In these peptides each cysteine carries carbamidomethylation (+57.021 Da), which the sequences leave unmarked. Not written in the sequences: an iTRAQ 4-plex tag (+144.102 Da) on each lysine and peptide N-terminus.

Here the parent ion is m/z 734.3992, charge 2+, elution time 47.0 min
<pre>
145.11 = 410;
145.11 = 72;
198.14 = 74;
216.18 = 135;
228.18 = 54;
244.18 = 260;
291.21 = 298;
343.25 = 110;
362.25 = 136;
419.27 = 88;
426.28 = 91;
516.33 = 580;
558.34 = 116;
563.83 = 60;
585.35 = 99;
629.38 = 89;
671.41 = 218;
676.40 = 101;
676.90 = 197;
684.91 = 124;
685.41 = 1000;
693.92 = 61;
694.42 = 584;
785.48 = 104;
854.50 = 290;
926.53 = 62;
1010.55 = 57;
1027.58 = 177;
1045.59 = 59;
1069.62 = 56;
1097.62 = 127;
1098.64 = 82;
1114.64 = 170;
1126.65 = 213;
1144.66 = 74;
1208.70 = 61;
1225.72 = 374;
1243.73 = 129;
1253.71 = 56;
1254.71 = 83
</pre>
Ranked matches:
1. VVTNARS(ph)PGAK [very strong]
Modified residues: phosphorylation on S7 | Formula: C54[13C]6H107N18[15N]2O20P | Theoretical neutral mass: 1466.7850 Da | Explained intensity: 61% | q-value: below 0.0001 | From protein: SAFB-like transcription modulator (Sltm, Q8CH25)
What each peak is: 291.21 y1+, 362.25 y2+, 419.27 y3+, 516.33 y4+, 244.18 b1+, 343.25 b2+, 558.34 b4+, 629.38 b5+, 785.48 b6+, 585.35 y5-H3PO4+, 926.53 y8-H3PO4+, 1027.58 y9-H3PO4+, 1126.65 y10-H3PO4+, 563.83 y10-H3PO4++, 426.28 b3-H2O+, 854.50 b7-H3PO4+, 216.18 a1+, 685.41 prec-H3PO4++, 145.11 intact tag

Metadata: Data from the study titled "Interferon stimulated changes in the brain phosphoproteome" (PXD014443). Sample: Mus musculus. Conditions of this sample: material: primary astrocytes; extract: singly phosphorylated peptides; fraction: 2. Digestion of the proteins employed trypsin. Spectra were acquired on Q Exactive.